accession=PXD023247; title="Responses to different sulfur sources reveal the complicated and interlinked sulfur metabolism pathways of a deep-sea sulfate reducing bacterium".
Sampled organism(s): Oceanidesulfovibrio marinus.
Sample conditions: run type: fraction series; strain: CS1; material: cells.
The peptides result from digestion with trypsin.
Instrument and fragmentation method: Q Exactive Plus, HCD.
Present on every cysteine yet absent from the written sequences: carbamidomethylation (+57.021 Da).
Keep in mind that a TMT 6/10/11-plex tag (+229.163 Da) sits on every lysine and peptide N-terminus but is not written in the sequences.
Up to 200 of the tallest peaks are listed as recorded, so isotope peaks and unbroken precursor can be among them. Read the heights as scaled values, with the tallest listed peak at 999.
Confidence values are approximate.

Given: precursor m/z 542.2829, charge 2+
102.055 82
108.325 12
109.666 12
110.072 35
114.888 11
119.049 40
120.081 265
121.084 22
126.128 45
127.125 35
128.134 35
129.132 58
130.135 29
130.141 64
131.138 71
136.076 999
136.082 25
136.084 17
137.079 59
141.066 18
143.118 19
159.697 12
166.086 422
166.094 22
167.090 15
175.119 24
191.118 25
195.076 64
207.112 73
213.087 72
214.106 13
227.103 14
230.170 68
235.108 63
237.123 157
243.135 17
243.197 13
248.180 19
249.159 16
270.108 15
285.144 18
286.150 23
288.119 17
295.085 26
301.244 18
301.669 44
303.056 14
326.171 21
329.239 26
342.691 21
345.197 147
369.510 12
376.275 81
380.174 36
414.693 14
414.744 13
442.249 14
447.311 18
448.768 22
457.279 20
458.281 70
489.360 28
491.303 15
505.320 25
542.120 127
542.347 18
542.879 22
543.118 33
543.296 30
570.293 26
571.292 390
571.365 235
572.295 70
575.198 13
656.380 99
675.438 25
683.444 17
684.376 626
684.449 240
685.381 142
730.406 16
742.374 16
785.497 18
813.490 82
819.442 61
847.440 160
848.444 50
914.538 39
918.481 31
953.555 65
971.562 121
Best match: DPEIYAF, 0.95
Mods: only the fixed ones | Molecular formula: C49[13C]4H75N8[15N]O15 | Monoisotopic mass: 1082.5487 Da | Error: +2.3 ppm | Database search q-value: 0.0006 | Measured neutral mass: 1082.551 Da | Cleavage: one end was not made by the enzyme | Residues the ladder does not order: none
Interpreted peaks: 166.086 = y1, 237.123 = y2, 345.197 = b1, 442.249 = b2, 571.292 = b3, 684.376 = b4, 847.440 = b5, 918.481 = b6, 656.380 = a4, 819.442 = a5, 207.112 = int YA-CO, 227.103 = int PE, 235.108 = int YA, 243.135 = int EI, 102.055 = E immonium, 120.081 = F immonium, 136.076 = Y immonium, 230.170 = tag ion, 126.128 = reporter ion, 127.125 = reporter ion, 128.134 = reporter ion, 129.132 = reporter ion, 130.135 = reporter ion, 130.141 = reporter ion, 131.138 = reporter ion, 121.084 = F immonium isotope, 137.079 = Y immonium isotope, 167.090 = y1 isotope, 572.295 = b3 isotope, 685.381 = b4 isotope, 848.444 = b5 isotope